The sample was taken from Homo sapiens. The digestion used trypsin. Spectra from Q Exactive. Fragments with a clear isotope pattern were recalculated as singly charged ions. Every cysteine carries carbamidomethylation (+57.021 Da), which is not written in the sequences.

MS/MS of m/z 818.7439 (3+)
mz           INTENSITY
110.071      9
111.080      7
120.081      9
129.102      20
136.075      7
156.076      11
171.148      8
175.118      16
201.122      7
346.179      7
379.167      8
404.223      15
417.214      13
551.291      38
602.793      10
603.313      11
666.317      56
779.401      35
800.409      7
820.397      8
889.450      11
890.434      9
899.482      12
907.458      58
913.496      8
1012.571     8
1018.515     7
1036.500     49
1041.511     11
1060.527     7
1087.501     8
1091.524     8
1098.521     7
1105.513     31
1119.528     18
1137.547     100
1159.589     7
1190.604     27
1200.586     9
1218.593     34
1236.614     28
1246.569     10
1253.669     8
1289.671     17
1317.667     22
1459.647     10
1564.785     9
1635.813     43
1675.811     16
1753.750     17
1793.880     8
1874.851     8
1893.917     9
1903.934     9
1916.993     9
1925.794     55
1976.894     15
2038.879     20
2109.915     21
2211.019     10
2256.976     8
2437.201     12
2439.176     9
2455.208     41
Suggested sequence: ASM(ox)IDKAKEDIVTEQIDFSAAR, probability 99%
Chemical formula: C104H172N28O38S
Calculated mass: 2453.2108 Da
Precursor error: -0.4 ppm
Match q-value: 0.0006
Source protein: PALM2-AKAP2 fusion protein (PALM2AKAP2, Q9Y2D5)
Measured neutral mass: 2453.210 Da
Interpreted peaks: 120.08 -> immonium F; 175.12 -> y1; 201.12 -> internal-VT; 404.22 -> y4; 551.29 -> y5; 666.32 -> y6; 779.40 -> y7; 889.45 -> y8-H2O; 890.43 -> y8-NH3; 907.46 -> y8; 1018.52 -> y18++; 1036.50 -> y9; 1041.51 -> b10-CH4SO; 1087.50 -> b10-H2O; 1105.51 -> b10; 1119.53 -> y10-H2O; 1137.55 -> y10; 1190.60 -> a11; 1200.59 -> b11-H2O; 1218.59 -> b11; 1236.61 -> y11; 1253.67 -> b12-CH4SO; 1289.67 -> a12; 1317.67 -> b12; 1675.81 -> b15; 1903.93 -> b17